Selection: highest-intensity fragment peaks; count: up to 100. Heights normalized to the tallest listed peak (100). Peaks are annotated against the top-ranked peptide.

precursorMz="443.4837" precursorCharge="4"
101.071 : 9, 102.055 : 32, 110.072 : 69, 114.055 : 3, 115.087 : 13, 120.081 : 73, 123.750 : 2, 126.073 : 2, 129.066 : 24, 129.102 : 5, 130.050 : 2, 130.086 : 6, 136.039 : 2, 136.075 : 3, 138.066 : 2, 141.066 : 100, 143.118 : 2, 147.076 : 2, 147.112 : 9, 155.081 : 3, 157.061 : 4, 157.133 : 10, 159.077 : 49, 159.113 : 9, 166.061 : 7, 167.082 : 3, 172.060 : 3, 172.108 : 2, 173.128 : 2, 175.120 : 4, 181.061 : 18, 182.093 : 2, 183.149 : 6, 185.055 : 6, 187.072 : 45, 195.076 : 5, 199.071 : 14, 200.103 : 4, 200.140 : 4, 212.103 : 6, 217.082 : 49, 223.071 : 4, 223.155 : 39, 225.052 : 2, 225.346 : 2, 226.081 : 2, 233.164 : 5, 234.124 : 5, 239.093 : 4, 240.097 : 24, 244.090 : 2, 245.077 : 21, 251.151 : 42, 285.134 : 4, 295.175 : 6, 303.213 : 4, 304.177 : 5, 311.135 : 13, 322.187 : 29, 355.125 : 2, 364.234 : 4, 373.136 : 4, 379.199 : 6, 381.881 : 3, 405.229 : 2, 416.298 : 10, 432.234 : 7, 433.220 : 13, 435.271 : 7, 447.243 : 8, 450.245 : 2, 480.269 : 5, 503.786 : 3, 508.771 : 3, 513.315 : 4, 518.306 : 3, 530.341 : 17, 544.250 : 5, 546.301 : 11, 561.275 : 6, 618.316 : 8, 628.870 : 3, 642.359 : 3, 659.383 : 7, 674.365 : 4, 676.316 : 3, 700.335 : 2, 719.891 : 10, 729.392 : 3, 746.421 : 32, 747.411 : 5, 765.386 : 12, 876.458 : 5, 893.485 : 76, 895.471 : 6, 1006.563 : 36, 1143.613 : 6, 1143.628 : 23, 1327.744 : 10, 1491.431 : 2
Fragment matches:
y7 893.485
immonium F 120.081
immonium H 110.072
a2 159.077
int(SE) 217.082
b2 187.072
int(IH) 251.151
int(IH-CO) 223.155
y8 1006.563
y6 746.421
immonium E 102.055
int(AIH) 322.187
y9 1143.628
int(DE) 245.077
y4 530.341
int(SE-H2O) 199.071
y11 1327.744
y3 416.298
y12-NH3²⁺ 719.891
y1 147.112
immonium Q 101.071
y7²⁺ 447.243
y5 659.383
int(AIHI) 435.271
y1-NH3 130.086
y1-H2O 129.102
y7-NH3 876.458
y4-NH3 513.315
int(DEQ) 373.136
y2 303.213
int(QA) 200.103
y3-NH3²⁺ 200.140
int(IHI) 364.234
y9³⁺ 381.881
y8²⁺ 503.786
y10²⁺ 628.870
y6-NH3 729.392
y5-NH3 642.359
int(DEQ-H2O) 355.125
int(QA-CO) 172.108
int(EN) 244.090
int(QAIH) 450.245
int(EN-H2O) 226.081
Matches:
1) ADEQAIHIFSENLRK [99%]
Modified residues: none
Monoisotopic mass: 1769.9060 Da
Cleavages seen: 12 of 14
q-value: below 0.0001
Source protein: Uncharacterized protein YdcI (ydcI, O31489)
Taxon: Bacillus subtilis
Precursor neutral mass: 1769.906 Da

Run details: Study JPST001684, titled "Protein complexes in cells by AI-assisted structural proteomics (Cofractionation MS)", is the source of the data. The sample comes from Bacillus subtilis subsp. subtilis str. 168. Protease: trypsin. Acquisition instrument: Q Exactive.